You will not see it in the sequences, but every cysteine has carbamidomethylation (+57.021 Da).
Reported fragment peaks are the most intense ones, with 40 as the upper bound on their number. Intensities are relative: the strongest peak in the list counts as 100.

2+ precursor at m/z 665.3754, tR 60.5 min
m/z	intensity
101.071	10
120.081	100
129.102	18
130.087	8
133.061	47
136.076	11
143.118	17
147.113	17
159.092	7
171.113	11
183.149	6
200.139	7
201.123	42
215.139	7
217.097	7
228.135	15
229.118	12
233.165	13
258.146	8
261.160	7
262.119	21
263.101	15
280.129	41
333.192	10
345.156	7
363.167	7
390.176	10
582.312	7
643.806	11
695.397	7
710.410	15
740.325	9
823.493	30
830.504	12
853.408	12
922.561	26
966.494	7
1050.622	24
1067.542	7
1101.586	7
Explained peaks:
133.061  y1
280.129  y2
710.410  b6
823.493  b7
922.561  b8
1050.622  b9
262.119  y2-H2O
263.101  y2-NH3
390.176  y3-H2O
200.139  VQ-CO internal
228.135  VQ internal
582.312  PLEEI internal
695.397  PLEEIL internal
101.071  imm(Q)
120.081  imm(F)
Putative peptide: KPLEEILVQFN (secure, 99%)
Chemical formula: C62H100N14O18 | Monoisotopic mass: 1328.7340 Da | Bond coverage: 5 of 10 | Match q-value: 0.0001 | Organism: Psylliodes chrysocephalus

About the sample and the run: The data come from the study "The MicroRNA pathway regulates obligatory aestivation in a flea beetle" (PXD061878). organism=Psylliodes chrysocephalus. The sample: material: whole body, adult females (pool of 4). Digest: trypsin. Instrument: Q Exactive (fragmentation by HCD).